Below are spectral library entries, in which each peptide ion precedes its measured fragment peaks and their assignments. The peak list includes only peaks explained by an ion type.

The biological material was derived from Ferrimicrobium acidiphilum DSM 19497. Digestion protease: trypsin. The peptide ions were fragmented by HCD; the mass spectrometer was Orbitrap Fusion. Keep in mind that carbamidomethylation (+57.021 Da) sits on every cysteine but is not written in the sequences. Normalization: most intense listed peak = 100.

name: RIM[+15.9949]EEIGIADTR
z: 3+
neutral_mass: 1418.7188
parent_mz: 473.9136
m_z: [143.118, 171.112, 175.119, 209.117, 241.082, 242.198, 259.092, 259.140, 270.193, 273.638, 276.167, 288.160, 308.161, 329.155, 338.160, 391.194, 394.702, 417.228, 423.213, 445.202, 462.231, 482.273, 518.276, 546.271, 575.315, 611.314, 615.314, 632.336, 647.320, 657.301, 675.313, 724.398, 745.420, 760.405, 770.393, 781.420, 788.397, 827.411, 845.418, 958.502]
intensity: [16, 5, 4, 2, 4, 1, 3, 1, 6, 3, 68, 3, 1, 5, 10, 16, 1, 15, 3, 2, 69, 1, 3, 30, 19, 14, 2, 100, 8, 3, 95, 4, 15, 6, 2, 11, 16, 4, 65, 3]
label: ["internal-IG-CO", "internal-IG", "y1", "b3++", "internal-EE-H2O", "a2", "internal-EE", "y2-NH3", "b2", "b4++", "y2", "y5++", "y6-NH3++", "b5-H2O++", "b5++", "y3", "b6++", "b3", "b7++", "y4-NH3", "y4", "b4-CH4SO", "a4", "b4", "y5", "b5-CH4SO", "y6-NH3", "y6", "a5", "b5-H2O", "b5", "b6-CH4SO", "y7", "a6", "b6-H2O", "b7-CH4SO", "b6", "b7-H2O", "b7", "b8"]
Certainty: 99%

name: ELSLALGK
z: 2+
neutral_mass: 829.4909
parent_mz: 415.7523
m_z: [102.055, 129.102, 147.113, 157.134, 173.129, 185.128, 186.124, 201.124, 204.134, 215.139, 225.124, 272.161, 312.155, 317.219, 330.165, 385.245, 388.257, 425.241, 496.276, 501.341, 588.374]
intensity: [9, 14, 16, 8, 34, 7, 15, 48, 82, 57, 12, 35, 17, 55, 6, 7, 100, 15, 6, 24, 88]
label: ["a1", "y1-H2O", "y1", "internal-LA-CO", "internal-LS-CO", "internal-LA", "y2-H2O", "internal-LS", "y2", "a2", "b2-H2O", "internal-SLA", "b3-H2O", "y3", "b3", "internal-LSLA", "y4", "b4-H2O", "b5-H2O", "y5", "y6"]
Certainty: 99%

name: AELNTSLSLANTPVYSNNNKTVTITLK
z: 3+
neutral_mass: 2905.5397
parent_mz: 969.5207
m_z: [201.088, 361.241, 711.370, 748.409, 846.474, 846.974, 896.992, 954.017, 963.843, 989.539, 1046.088, 1089.597, 1090.096, 1146.138, 1189.652, 1240.174, 1332.740, 1691.934]
intensity: [16, 7, 9, 14, 23, 26, 10, 30, 12, 37, 7, 62, 100, 34, 36, 11, 10, 14]
label: ["b2", "y3", "b7-H2O", "y13++", "y15++", "y15++ M+1", "y16++", "y17++", "precursor-NH3+++", "y18++", "y19++", "y20++", "y20++ M+1", "y21++", "y22++", "y23++", "y12", "y15"]
Certainty: 99%

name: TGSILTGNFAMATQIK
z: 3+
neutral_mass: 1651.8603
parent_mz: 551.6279
m_z: [159.076, 230.113, 246.108, 260.197, 331.195, 341.181, 346.195, 359.193, 388.258, 472.278, 489.304, 560.343, 691.382, 726.381, 727.372, 744.392, 762.419, 873.451, 891.456, 909.495, 945.481]
intensity: [8, 4, 10, 6, 4, 9, 6, 5, 4, 7, 22, 51, 100, 14, 14, 18, 47, 6, 11, 10, 7]
label: ["b2", "internal-TQ", "b3", "y2", "a4", "b4-H2O", "y6++", "b4", "y3", "b5", "y4", "y5", "y6", "b8-H2O", "b8-NH3", "b8", "y7", "b9-H2O", "b9", "y8", "b10-NH3"]
Certainty: 99%